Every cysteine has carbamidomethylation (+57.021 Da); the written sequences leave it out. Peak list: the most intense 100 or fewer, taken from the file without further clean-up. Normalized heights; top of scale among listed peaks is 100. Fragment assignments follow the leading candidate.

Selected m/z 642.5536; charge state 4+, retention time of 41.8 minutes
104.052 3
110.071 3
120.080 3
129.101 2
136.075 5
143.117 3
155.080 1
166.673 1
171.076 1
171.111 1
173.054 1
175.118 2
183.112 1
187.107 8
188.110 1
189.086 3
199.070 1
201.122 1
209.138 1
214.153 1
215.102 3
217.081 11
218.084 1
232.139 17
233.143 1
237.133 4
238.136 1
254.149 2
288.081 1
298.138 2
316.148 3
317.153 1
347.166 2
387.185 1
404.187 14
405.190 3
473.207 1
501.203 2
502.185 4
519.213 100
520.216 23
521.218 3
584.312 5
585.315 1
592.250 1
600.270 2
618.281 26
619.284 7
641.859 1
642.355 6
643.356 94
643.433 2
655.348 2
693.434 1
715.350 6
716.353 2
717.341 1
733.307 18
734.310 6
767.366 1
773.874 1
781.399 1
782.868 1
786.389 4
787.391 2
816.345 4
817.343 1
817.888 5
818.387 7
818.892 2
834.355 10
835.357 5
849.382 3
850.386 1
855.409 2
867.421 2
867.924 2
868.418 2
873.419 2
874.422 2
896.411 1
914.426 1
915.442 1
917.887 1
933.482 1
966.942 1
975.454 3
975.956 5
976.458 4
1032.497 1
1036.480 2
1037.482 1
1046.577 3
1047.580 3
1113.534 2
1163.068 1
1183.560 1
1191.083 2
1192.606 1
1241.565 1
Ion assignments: y1 +R 175.118 | y2 +G 232.139 | y3 +D 347.166 | y4 +G 404.187 | y5 +N(+0.98) 519.213 | y6 +V 618.281 | y7 +D 733.307 | y8 +T 834.355 | b5 584.312 | b6 +M 715.350 | b7 +A 786.389 | b8 +S 873.419 | b9 +Y 1036.480 | b10 +F 1183.560 | b15++ 817.888 | b16++ +V 867.421 | b18++ +TD 975.454 | y5-H2O 501.203 | y5-NH3 502.185 | y6-H2O 600.270 | y8-H2O 816.345 | b8-H2O 855.409 | b18-NH3++ 966.942 | int. VA-CO 143.117 | int. VA 171.111 | int. N(+0.98)G 173.054 | int. VT-H2O 183.112 | int. SV 187.107 | int. TD-CO 189.086 | int. TD-H2O 199.070 | int. VT 201.122 | int. DV 215.102 | int. TD 217.081 | int. N(+0.98)GD 288.081 | int. VTD-H2O 298.138 | int. VTD 316.148 | int. AVTD 387.185 | M immonium 104.052 | H immonium 110.071 | F immonium 120.080 | Y immonium 136.075 | int. SV isotope 188.110 | int. TD isotope 218.084 | y2 isotope 233.143 | int. VTD isotope 317.153 | y4 isotope 405.190 | y5 isotope 520.216 | y5 2nd isotope 521.218 | b5 isotope 585.315 | y6 isotope 619.284 | b6 isotope 716.353 | y7 isotope 734.310 | b7 isotope 787.391 | y8-H2O isotope 817.343 | b15++ isotope 818.387 | b15++ 2nd isotope 818.892 | y8 isotope 835.357 | b16++ isotope 867.924 | b16++ 2nd isotope 868.418 | b8 isotope 874.422 | b18++ isotope 975.956 | b18++ 2nd isotope 976.458 | b9 isotope 1037.482
Candidate sequences:
- LRGEQMASYFGHSVAVTDVN(+0.98)GDGR, probability 99%
Theoretical neutral mass: 2566.1870 Da; Precursor error: -0.7 ppm; Bond coverage: 15 of 23; Protein match: Integrin alpha-IIb (ITGA2B, P08514); Position in protein: 311-334; Organism: Homo sapiens; Measured neutral mass: 2566.185 Da; Residues whose order the peaks leave open: L1-Q5, G11-A15

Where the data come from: The biological material was derived from Homo sapiens. Proteolysis was carried out with trypsin. Which fragmentation method? HCD.